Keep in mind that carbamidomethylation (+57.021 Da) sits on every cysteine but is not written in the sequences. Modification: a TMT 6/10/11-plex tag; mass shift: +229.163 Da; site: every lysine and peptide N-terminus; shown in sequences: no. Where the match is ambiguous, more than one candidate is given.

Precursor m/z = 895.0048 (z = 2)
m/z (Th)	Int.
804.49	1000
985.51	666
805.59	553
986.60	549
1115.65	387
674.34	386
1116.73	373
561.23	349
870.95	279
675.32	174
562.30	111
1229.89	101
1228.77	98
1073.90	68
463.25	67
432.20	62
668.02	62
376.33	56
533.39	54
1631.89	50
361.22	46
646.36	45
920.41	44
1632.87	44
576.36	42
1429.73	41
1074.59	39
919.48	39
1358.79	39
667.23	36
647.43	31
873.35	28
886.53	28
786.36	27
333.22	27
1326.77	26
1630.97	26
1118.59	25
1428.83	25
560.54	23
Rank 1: MAELPVDPMLSK
Probability correct: 0.99
Runners-up: n/a
PTMs: only the fixed ones
Calculated mass: 1787.9931 Da
Matched intensity: 69%
Source protein: Pre-mRNA-splicing factor ATP-dependent RNA helicase DHX16 (DHX16, O60231)
Taxon: Homo sapiens
Precursor neutral mass: 1787.995 Da
Residues the ladder does not order: P5-V6, P8-M9
What each peak is: 333.22 = a1 | 361.22 = b1 | 376.33 = y1 | 432.20 = b2 | 463.25 = y2 | 533.39 = a3 | 561.23 = b3 | 562.30 = b3 isotope | 576.36 = y3 | 646.36 = a4 | 674.34 = b4 | 675.32 = b4 isotope | 804.49 = y5 | 805.59 = y5 isotope | 919.48 = y6 | 985.51 = b7 | 1115.65 = y8 | 1228.77 = y9 | 1326.77 = b10 | 1428.83 = y11

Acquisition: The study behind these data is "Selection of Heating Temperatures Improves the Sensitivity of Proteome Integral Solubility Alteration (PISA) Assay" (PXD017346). The origin of the sample is Homo sapiens. Lysates reduced (TCEP), alkylated (iodoacetamide), SP3 on-bead Lys-C/trypsin digestion, TMT labelling, pooling, high-pH reversed-phase fractionation into 24 fractions; LC-MS/MS with FAIMS on Orbitrap Fusion. Digest: trypsin. Peptides were fragmented with CID and the spectra were recorded on Orbitrap Fusion. Expect fragment mass errors of up to 0.5 m/z.